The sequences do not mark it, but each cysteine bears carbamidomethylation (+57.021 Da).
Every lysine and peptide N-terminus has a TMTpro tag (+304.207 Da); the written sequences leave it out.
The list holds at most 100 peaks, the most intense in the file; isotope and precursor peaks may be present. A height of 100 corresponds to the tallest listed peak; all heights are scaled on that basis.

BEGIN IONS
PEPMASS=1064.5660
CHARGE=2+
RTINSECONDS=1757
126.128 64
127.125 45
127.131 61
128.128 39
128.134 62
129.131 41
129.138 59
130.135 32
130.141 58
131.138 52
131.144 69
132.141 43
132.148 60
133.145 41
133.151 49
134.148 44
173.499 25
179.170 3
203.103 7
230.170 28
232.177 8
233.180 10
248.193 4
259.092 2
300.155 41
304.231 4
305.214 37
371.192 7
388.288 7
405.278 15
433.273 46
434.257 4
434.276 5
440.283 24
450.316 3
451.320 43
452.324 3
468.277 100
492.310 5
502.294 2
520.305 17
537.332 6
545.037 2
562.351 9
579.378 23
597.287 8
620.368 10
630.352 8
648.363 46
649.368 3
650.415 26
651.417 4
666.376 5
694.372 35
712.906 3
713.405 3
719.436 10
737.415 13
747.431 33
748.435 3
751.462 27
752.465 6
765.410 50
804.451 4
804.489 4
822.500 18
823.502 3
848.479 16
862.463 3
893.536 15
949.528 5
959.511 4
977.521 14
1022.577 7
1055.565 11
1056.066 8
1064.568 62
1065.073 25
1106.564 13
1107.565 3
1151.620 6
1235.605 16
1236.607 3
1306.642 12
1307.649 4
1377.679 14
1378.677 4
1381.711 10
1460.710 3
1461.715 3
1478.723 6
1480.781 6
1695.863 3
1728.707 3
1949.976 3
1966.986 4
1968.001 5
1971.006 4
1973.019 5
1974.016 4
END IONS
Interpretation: QSQVTEEEAATAQK (confidence 90%)
Monoisotopic mass: 2127.1305 Da
Mass error: -6.1 ppm
Share of listed intensity explained: 78%
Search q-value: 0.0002
Protein's organism: Rattus norvegicus
Observed mass: 2127.117 Da
Residues whose order the peaks leave open: none
Identified fragments: 126.13 (tag reporter); 127.13 (tag reporter); 127.13 (tag reporter); 128.13 (tag reporter); 128.13 (tag reporter); 129.13 (tag reporter); 129.14 (tag reporter); 130.14 (tag reporter); 130.14 (tag reporter); 131.14 (tag reporter); 131.14 (tag reporter); 132.14 (tag reporter); 132.15 (tag reporter); 133.15 (tag reporter); 133.15 (tag reporter); 134.15 (tag reporter); 259.09 (internal EE); 305.21 (whole tag); 405.28 (a1); 433.27 (b1); 434.28 (b1 13C); 451.32 (y1); 452.32 (y1 13C); 492.31 (a2); 502.29 (b2-H2O); 520.31 (b2); 562.35 (y2-NH3); 579.38 (y2); 620.37 (a3); 630.35 (b3-H2O); 648.36 (b3); 649.37 (b3 13C); 650.42 (y3); 651.42 (y3 13C); 719.44 (a4); 747.43 (b4); 748.44 (b4 13C); 751.46 (y4); 752.47 (y4 13C); 804.49 (y5-H2O); 822.50 (y5); 823.50 (y5 13C); 848.48 (b5); 893.54 (y6); 949.53 (a6); 959.51 (b6-H2O); 977.52 (b6); 1022.58 (y7); 1055.57 (prec-H2O++); 1056.07 (prec-H2O++ 13C); 1064.57 (prec++); 1065.07 (prec++ 13C); 1106.56 (b7); 1107.57 (b7 13C); 1151.62 (y8); 1235.61 (b8); 1236.61 (b8 13C); 1306.64 (b9); 1307.65 (b9 13C); 1377.68 (b10); 1378.68 (b10 13C); 1381.71 (y10); 1460.71 (b11-H2O); 1461.72 (b11-H2O 13C); 1478.72 (b11); 1480.78 (y11); 1695.86 (y13)

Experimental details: Sample source (organism): Rattus norvegicus. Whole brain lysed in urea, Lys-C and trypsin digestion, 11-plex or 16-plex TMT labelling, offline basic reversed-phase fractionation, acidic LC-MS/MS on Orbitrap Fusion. Sample conditions: material: whole brain. The protein sample was treated with trypsin for digestion. Spectra from Orbitrap Fusion, fragmentation method HCD.